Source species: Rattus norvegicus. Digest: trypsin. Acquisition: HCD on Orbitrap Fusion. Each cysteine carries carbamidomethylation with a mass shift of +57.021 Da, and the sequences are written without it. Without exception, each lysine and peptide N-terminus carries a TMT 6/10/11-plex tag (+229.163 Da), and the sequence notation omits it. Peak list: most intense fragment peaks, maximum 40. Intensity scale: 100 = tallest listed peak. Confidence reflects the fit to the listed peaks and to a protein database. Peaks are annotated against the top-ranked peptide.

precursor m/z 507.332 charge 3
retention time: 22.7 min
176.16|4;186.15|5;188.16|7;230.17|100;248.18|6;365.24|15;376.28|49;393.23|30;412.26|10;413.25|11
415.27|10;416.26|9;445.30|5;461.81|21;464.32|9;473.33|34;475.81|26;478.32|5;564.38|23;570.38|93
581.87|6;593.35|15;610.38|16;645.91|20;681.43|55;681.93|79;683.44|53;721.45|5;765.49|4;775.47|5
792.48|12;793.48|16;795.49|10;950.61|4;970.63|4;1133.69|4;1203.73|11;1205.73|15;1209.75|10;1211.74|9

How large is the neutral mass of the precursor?
The m/z less the proton mass (1.00728), all multiplied by 3, is 1518.974 Da.

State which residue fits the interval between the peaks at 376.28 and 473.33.
Delta = 97.05; match: proline (P) (residue mass 97.05).

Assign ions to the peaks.
376.28  y1+
473.33  y2+
570.38  y3+
464.32  y4++
564.38  y6++
393.23  b1+
593.35  b3+
950.61  b4+
475.81  b4++
365.24  a1+
478.32  a2+
230.17  cleaved tag

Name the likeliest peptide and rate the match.
YLSKPPK
Est. probability: 99%

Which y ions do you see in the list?
y1, y2, y3, y4 and y6.

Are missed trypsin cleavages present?
No missed cleavages.

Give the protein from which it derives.
Disco-interacting protein 2 homolog B (Dip2b, A0ABK0M0J6), residues 491 to 497.